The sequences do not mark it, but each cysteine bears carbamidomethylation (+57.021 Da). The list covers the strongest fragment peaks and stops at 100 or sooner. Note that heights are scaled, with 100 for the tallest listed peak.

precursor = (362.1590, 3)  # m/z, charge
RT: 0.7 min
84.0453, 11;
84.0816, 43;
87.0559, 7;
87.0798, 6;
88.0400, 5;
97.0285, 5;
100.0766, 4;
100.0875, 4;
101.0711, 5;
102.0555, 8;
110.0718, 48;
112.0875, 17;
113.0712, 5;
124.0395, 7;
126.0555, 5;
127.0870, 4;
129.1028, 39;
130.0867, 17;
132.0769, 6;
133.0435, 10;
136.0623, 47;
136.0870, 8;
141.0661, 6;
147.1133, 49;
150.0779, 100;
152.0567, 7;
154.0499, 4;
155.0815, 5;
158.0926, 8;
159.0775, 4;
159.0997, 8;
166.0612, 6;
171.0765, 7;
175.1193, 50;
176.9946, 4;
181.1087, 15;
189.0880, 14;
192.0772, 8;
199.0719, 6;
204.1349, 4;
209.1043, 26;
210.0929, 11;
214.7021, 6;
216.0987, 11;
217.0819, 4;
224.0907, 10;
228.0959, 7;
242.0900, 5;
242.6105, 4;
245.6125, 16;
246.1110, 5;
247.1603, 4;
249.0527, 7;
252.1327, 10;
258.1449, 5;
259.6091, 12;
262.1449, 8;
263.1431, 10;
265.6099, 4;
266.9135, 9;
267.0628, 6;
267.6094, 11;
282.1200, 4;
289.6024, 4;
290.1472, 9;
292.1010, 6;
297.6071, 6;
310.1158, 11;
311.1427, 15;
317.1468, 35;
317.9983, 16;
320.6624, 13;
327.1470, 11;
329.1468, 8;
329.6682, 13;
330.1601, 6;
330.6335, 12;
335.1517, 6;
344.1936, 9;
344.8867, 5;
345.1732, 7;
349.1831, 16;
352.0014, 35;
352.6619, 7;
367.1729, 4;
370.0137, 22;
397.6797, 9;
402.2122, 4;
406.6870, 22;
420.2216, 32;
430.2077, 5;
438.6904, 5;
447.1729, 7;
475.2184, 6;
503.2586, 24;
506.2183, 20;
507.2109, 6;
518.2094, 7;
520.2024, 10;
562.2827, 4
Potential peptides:
  AHGDHM(+15.99)ASSR (firm)
Modified residues: oxidation on M6
Elemental formula: C41H65N17O16S
Bond coverage: 7 of 9
Protein: Probable ATP-dependent RNA helicase DDX20 (DDX20, Q9UHI6)
Position in protein: 488-497
Observed mass: 1083.455 Da
Ion assignments: D immonium 88.0400 | H immonium 110.0718 | R-NH3 immonium 112.0875 | y1-NH3 158.0926 | y1 175.1193 | a2 181.1087 | b2 209.1043 | b5^2 259.6091 | y6-CH4SO^2 320.6624 | y3 349.1831 | y6^2 352.6619 | y4-H2O 402.2122 | y8-CH4SO^2 406.6870 | y4 420.2216 | y8^2 438.6904 | y9-CH4SO^2 475.2184 | y5-CH4SO 503.2586 | y9^2 507.2109 | b5 518.2094

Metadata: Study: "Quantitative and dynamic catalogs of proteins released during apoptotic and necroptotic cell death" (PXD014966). organism=Homo sapiens. Proteolytic enzyme: trypsin. Fragmentation was done with HCD.